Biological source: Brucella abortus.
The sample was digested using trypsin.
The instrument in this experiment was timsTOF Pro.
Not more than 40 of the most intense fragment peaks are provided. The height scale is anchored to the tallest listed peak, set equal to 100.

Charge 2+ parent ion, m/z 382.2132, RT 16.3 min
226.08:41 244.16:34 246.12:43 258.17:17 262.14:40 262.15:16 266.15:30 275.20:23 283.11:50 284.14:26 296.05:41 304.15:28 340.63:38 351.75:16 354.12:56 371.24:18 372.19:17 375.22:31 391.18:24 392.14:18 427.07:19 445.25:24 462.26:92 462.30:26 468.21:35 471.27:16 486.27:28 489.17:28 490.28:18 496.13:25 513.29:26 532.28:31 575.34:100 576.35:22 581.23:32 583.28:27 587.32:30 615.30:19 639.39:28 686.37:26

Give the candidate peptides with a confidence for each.
STLSLDK (98%)

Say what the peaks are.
{"575.34": "y5", "462.26": "y4", "262.14": "y2", "375.22": "y3"}

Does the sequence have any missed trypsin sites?
None present.

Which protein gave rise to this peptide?
Peptidase, M20/M25/M40 family (BruAb1_0118, Q57FQ0), residues 2 to 8.